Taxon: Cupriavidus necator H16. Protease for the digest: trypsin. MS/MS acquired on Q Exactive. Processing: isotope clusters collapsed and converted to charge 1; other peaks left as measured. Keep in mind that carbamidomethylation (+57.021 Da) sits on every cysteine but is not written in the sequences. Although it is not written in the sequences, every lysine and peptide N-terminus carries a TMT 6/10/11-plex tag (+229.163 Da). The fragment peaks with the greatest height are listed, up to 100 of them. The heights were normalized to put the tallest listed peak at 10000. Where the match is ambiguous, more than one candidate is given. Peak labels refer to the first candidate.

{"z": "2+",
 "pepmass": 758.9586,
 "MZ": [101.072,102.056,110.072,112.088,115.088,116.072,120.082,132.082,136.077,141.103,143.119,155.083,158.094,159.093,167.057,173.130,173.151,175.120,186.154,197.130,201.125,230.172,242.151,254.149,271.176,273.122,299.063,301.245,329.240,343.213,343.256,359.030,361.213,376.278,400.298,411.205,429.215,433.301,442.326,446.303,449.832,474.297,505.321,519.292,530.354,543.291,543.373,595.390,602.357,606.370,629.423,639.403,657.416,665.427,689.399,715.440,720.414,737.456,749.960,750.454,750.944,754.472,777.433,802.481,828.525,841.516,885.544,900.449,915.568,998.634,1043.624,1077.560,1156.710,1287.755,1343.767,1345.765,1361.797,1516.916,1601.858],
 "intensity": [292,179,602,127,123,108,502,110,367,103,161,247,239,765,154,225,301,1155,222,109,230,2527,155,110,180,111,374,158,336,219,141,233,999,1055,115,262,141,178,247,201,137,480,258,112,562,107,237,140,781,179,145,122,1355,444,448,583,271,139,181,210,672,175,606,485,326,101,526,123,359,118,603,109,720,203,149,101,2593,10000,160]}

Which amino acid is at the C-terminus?
R (arginine).

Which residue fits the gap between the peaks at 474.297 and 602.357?
Subtraction gives 128.060, which matches the residue mass of glutamine (Q) (128.059).

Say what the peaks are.
y1 (175.120), y5 (519.292), y7 (689.399), y8 (802.481), y9 (915.568), y10 (1043.624), y11 (1156.710), b1 (361.213), b2 (474.297), b3 (602.357), b4 (715.440), b5 (828.525), b6 (885.544), b7 (998.634), y1-NH3 (158.094), y2-NH3 (271.176), a2 (446.303), precursor-H2O++ (749.960), precursor-NH3++ (750.454), precursor (1516.916), immonium Q (101.072), immonium R-NH3 (112.088), tag ion (230.172)

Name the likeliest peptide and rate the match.
MIQILGISGSLR (high)

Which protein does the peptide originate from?
NAD(P)H-dependent oxidoreductase (H16_A1676, Q0KB16), residues 1 to 12.

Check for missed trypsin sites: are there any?
None present.

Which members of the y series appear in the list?
y1, y5, y7, y8, y9, y10 and y11.

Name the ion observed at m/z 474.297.
m/z 474.297 is labelled b2, which refers to the first 2 residues (MI), charge 1+.